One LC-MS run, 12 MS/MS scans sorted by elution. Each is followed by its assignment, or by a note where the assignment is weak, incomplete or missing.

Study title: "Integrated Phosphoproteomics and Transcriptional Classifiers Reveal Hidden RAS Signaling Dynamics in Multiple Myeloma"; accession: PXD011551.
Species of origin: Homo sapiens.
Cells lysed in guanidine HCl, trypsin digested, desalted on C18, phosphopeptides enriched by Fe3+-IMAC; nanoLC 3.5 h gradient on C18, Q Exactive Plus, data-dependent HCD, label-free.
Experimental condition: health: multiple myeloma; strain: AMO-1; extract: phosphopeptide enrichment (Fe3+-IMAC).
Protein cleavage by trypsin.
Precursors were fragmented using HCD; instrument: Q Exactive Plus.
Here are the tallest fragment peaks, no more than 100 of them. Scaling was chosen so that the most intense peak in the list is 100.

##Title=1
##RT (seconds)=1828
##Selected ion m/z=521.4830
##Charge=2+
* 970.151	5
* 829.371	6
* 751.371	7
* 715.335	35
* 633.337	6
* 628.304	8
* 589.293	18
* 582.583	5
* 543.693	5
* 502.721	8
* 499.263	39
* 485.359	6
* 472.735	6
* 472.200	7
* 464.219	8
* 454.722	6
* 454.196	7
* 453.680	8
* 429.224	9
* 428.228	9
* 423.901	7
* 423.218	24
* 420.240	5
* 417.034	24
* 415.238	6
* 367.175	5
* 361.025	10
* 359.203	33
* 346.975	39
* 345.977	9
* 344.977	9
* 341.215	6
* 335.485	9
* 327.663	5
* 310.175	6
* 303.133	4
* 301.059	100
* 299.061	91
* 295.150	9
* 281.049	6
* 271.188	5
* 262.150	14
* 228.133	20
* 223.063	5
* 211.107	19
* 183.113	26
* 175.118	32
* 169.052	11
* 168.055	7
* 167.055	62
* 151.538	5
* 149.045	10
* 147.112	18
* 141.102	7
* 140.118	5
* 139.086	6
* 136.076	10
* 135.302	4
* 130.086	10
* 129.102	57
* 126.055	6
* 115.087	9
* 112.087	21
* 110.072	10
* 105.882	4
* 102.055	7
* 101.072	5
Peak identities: no assignments
Candidate peptides: unknown

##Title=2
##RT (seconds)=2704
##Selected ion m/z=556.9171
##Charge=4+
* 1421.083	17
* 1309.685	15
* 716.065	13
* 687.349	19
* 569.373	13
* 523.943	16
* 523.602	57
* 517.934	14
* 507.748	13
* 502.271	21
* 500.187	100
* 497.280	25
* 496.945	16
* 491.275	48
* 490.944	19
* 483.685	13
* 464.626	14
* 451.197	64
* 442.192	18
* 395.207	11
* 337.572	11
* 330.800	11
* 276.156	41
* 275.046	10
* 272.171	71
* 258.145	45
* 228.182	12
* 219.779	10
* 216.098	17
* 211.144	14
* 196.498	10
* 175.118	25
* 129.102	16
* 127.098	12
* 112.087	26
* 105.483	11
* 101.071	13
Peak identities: no assignments
Candidate peptides: not identified

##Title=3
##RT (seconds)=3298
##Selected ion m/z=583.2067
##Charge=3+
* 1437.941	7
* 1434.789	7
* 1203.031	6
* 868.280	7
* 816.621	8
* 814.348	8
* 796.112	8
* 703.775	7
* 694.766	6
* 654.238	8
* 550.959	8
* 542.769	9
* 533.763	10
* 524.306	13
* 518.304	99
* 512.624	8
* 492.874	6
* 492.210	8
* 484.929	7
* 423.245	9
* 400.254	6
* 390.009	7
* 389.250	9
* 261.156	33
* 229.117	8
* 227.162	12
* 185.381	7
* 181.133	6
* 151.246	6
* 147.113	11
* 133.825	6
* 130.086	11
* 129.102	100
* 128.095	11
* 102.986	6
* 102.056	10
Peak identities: no assignments
Candidate peptides: no confident match

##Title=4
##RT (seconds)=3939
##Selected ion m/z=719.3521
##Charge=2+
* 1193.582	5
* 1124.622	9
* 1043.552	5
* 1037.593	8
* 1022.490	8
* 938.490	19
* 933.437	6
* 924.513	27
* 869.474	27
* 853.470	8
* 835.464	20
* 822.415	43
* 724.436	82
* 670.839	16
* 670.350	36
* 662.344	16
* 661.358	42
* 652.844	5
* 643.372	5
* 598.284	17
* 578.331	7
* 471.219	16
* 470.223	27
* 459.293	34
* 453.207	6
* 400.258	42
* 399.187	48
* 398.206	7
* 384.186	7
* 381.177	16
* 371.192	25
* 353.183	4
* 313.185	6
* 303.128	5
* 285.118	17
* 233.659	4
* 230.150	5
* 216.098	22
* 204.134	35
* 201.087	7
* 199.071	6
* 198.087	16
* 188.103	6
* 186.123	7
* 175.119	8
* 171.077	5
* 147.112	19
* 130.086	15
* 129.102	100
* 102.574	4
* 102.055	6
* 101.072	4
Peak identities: 147.11 y1 +K; 459.29 y4 +PSK; 822.42 y7 +PVS[+79.9663]; 1022.49 y9 +AE; 216.10 b2 +QS; 303.13 b3 +S; 129.10 y1-H2O; 130.09 y1-NH3; 724.44 y7-H3PO4; 853.47 y8-H3PO4; 933.44 y8-H2O; 924.51 y9-H3PO4; 1037.59 y10-H3PO4; 1124.62 y11-H3PO4; 198.09 b2-H2O; 199.07 b2-NH3; 285.12 b3-H2O; 398.21 b4-H2O; 399.19 b4-NH3; 470.22 b5-NH3; 598.28 b6-H2O; 101.07 a1; 188.10 a2; 201.09 int. AE; 313.19 int. PSK; 102.06 Imm-E
Candidate peptides:
- QSSLAEPVS[+79.9663]PSKK (firm)
Theoretical neutral mass: 1436.6912 Da

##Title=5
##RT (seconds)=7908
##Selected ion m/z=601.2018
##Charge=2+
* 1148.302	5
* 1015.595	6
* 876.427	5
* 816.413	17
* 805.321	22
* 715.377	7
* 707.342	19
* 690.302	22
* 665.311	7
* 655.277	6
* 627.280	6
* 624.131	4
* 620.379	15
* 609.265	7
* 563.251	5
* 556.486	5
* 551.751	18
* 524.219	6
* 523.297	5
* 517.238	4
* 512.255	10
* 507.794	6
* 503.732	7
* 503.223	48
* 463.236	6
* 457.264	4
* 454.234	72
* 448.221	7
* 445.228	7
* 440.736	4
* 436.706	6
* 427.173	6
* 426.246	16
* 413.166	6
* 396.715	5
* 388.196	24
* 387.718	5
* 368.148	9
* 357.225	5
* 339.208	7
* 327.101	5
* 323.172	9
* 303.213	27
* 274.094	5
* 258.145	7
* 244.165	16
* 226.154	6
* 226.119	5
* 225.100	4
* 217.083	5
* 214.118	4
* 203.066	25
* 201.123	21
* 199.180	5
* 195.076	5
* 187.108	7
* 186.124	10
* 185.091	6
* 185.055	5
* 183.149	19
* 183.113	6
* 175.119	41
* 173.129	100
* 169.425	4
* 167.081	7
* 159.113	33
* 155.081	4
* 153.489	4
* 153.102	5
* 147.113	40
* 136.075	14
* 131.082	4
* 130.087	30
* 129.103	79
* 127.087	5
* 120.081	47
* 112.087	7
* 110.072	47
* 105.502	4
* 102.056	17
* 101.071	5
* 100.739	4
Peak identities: no assignments
Candidate peptides: unknown

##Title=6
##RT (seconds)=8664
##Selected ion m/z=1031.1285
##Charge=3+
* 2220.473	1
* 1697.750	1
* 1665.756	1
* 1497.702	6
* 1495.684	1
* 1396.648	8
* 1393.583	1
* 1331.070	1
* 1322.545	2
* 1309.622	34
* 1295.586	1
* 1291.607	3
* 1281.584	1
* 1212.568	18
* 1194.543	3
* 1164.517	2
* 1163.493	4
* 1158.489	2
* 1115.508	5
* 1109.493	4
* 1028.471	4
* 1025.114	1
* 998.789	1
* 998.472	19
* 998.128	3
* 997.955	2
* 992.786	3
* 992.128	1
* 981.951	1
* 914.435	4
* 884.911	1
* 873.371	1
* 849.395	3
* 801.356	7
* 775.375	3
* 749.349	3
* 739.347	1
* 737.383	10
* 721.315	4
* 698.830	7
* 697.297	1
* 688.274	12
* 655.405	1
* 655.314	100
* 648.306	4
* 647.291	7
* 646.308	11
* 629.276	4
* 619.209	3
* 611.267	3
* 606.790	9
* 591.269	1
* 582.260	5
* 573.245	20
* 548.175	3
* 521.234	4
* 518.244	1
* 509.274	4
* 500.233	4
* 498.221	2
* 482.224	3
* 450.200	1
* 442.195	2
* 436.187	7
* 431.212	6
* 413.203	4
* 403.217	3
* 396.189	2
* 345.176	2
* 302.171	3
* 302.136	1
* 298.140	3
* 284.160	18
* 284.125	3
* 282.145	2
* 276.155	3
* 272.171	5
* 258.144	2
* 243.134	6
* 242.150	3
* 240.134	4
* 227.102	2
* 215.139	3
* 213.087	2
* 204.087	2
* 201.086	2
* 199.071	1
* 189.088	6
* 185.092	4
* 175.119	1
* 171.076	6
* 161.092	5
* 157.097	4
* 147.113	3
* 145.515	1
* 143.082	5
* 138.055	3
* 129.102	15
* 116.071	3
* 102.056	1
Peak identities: no assignments
Candidate peptides: unidentified

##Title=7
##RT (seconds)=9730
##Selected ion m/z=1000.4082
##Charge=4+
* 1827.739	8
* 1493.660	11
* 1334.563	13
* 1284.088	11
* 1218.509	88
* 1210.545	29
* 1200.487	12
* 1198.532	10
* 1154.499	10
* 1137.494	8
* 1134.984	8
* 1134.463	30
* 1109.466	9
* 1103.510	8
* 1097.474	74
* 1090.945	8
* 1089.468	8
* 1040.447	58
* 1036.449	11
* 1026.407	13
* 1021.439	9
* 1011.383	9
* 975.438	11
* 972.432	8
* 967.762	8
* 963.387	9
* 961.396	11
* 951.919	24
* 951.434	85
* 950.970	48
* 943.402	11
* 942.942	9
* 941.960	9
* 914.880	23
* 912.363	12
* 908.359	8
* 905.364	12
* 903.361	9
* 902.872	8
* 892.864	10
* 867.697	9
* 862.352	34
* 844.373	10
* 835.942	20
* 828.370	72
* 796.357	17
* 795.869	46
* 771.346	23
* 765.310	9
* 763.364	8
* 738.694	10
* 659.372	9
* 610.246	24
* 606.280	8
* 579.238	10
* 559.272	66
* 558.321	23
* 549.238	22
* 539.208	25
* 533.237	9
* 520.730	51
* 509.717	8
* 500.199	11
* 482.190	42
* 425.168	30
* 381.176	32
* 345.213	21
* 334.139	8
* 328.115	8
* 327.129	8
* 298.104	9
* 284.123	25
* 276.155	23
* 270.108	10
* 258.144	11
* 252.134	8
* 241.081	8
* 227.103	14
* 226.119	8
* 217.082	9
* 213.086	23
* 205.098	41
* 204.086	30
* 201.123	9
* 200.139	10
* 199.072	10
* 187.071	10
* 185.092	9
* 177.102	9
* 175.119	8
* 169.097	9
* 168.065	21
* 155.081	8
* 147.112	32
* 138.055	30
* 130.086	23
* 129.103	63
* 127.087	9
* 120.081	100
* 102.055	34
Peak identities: no assignments
Candidate peptides: no peptide assigned

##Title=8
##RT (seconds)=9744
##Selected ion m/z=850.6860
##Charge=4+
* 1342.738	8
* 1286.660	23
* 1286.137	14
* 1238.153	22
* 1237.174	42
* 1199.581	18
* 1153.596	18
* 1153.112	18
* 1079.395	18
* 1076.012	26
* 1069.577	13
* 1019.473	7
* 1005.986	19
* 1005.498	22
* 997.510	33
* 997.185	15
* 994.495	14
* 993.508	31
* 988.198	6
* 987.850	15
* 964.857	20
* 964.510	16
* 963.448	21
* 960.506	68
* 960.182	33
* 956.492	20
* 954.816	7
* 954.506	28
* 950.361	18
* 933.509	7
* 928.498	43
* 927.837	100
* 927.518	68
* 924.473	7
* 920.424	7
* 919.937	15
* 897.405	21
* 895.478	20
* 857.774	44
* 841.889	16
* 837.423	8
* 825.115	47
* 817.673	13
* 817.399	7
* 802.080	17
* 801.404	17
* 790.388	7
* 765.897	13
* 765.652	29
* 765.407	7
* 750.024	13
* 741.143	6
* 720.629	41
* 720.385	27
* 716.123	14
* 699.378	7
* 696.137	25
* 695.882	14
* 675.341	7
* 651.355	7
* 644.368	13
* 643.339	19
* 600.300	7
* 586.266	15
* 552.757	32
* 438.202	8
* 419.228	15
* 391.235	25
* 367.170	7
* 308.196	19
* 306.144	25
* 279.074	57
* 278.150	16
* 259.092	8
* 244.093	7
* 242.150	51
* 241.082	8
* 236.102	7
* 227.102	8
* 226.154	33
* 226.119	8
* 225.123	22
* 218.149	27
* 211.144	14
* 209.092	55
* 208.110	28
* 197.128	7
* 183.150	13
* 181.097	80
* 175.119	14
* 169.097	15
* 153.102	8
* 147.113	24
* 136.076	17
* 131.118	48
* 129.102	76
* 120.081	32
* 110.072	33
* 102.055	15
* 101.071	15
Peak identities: no assignments
Candidate peptides: none found

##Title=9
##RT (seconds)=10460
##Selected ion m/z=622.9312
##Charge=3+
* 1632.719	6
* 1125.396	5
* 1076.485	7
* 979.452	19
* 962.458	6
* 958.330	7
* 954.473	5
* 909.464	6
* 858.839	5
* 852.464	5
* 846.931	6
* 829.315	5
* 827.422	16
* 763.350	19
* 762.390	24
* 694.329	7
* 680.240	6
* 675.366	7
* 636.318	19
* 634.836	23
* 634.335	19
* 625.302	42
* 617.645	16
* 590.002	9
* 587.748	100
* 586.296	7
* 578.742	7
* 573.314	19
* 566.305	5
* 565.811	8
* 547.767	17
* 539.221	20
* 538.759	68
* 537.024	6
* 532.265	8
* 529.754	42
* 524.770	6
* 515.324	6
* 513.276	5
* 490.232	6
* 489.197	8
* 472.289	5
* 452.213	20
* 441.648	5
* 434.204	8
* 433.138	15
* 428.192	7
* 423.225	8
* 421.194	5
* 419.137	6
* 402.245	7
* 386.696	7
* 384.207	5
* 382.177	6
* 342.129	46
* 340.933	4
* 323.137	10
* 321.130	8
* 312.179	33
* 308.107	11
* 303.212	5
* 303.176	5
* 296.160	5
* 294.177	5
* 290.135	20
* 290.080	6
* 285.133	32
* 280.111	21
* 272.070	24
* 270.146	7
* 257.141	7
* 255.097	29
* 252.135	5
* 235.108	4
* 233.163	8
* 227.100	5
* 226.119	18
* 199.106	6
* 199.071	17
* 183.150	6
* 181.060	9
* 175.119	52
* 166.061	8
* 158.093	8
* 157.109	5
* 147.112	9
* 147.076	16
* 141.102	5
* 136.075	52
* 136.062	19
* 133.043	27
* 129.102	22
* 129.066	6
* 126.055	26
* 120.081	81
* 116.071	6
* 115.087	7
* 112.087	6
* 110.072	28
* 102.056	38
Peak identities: 175.12 y1 +R; 303.18 y2 +Q; 402.25 y3 +V; 515.32 y4 +L; 675.37 y5 +C[+57.0215]; 762.39 y6 +S; 909.46 y7 +F; 680.24 b6; 958.33 b8 +YD; 157.11 y1-H2O; 158.09 y1-NH3; 763.35 y13-H3PO4²⁺; 428.19 b4-H3PO4; 112.09 Imm-R-NH3; 120.08 Imm-F; 133.04 Imm-C(cam); 136.08 Imm-Y
Candidate peptides:
- SRDS[+79.9663]PGYDFSC[+57.0215]LVQR (fair)
- SRDSPGY[+79.9663]DFSC[+57.0215]LVQR (speculative)
- S[+79.9663]RDSPGYDFSC[+57.0215]LVQR (speculative)
The site of the modification is ambiguous.

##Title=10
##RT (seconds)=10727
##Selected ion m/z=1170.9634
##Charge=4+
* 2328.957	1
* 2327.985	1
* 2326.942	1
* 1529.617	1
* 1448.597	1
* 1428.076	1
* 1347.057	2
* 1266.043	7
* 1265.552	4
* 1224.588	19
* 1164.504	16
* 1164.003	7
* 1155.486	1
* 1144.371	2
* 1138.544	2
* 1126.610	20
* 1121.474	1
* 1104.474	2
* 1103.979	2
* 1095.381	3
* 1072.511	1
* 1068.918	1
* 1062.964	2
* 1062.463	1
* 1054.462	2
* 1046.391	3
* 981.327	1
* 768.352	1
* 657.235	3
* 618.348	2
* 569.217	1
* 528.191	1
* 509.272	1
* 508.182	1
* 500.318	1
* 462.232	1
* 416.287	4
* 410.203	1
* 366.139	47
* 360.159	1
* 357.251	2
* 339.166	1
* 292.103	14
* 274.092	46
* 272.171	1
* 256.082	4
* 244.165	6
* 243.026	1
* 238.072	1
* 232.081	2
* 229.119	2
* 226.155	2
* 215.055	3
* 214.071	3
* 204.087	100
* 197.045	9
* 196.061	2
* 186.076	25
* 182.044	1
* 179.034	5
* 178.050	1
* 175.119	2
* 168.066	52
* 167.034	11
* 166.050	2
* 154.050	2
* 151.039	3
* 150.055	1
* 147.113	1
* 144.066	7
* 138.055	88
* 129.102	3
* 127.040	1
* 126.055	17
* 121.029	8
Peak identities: no assignments
Candidate peptides: unassigned

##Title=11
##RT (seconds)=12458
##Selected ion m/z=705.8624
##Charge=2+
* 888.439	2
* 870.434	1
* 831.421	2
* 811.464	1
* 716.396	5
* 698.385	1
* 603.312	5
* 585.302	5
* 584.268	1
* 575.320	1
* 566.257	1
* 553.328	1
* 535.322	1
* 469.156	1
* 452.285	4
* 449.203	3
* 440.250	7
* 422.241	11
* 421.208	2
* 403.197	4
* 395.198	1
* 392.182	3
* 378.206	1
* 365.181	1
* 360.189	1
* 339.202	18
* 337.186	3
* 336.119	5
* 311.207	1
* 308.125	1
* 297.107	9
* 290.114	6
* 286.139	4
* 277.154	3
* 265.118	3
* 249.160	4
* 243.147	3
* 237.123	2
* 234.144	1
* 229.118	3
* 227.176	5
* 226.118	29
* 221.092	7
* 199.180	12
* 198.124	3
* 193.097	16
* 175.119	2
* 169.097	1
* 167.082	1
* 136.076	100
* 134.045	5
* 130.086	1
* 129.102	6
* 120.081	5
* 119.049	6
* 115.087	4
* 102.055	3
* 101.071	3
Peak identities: no assignments
Candidate peptides: unidentified

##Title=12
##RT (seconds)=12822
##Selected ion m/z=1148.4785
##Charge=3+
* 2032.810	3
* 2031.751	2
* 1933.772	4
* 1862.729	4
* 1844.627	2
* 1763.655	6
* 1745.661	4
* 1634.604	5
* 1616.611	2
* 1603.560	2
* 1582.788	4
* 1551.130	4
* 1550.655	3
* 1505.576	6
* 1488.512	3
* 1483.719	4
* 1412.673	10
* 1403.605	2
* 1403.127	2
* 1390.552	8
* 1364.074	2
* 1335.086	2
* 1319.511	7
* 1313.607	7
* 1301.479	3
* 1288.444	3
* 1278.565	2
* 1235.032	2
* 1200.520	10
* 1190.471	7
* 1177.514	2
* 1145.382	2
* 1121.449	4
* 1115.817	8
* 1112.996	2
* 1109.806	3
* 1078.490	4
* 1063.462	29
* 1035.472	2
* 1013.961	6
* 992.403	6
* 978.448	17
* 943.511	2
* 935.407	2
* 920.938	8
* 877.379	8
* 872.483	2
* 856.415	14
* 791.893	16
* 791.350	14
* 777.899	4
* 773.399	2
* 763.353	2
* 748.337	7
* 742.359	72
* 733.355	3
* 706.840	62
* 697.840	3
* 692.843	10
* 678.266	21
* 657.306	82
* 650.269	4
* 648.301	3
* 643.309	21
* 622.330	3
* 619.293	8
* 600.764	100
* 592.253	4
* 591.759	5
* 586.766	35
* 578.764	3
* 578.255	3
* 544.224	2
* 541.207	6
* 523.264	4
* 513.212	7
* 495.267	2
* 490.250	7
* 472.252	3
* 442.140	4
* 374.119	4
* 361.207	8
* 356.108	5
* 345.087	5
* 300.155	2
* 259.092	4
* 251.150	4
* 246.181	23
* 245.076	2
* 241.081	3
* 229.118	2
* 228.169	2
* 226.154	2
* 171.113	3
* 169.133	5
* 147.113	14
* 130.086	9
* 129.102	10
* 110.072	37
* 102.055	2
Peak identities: no assignments
Candidate peptides: none found